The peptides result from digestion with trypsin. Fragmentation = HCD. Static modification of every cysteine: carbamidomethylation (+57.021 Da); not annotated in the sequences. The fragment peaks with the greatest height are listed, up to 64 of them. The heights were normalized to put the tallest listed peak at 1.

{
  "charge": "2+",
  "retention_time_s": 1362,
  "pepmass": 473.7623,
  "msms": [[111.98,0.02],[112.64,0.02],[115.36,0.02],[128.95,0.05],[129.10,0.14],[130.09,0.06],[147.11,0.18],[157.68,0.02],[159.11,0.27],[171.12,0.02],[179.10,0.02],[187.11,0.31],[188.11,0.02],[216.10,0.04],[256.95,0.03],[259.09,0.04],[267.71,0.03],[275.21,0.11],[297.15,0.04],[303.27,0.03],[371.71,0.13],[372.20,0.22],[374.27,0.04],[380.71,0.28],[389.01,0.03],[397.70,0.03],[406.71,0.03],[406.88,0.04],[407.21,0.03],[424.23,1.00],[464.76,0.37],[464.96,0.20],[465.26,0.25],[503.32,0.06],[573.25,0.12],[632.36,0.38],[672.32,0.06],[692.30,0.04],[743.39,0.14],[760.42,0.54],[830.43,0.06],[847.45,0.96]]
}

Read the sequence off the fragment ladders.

From precursor m/z 473.7623 and charge 2+, the neutral mass comes to 945.510 Da.

The y-ion series, read from the C-terminus, with a start of 19.018 (water plus a proton):
y1 147.11: +128.09 = K
y2 275.21: +128.10 = K
y3 374.27: +99.06 = V
y4 503.32: +129.05 = E
y5 632.36: +129.04 = E
y6 760.42: +128.06 = Q
y7 847.45: +87.03 = S
Taking the last y ion from MH+ leaves 99.07 = V

b series | from N-terminus | start H+ (1.007):
b2 187.11: +186.10 = possibly S + V (order not shown)
b? 573.25: +386.14 = a stretch of undetermined residues
b? 672.32: +99.07 = V
The gap from the last b ion to the whole peptide (MH+, less water) is 256.19, which corresponds to a gap consistent with K + K

Calculated mass 945.513 Da; matched peptide VSQEEVKK.

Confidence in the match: 99%
Fragment matches:
| m/z | ion |
|---|---|
| 129.10 | y1-H2O+ |
| 130.09 | y1-NH3+ |
| 147.11 | y1+ |
| 159.11 | a2+ |
| 187.11 | b2+ |
| 216.10 | internal SQ |
| 259.09 | internal EE |
| 275.21 | y2+ |
| 297.15 | b3-H2O+ |
| 371.71 | y6-H2O++ |
| 372.20 | y6-NH3++ |
| 374.27 | y3+ |
| 380.71 | y6++ |
| 424.23 | y7++ |
| 464.76 | p-H2O++ |
| 503.32 | y4+ |
| 573.25 | b5+ |
| 632.36 | y5+ |
| 672.32 | b6+ |
| 743.39 | y6-NH3+ |
| 760.42 | y6+ |
| 830.43 | y7-NH3+ |
| 847.45 | y7+ |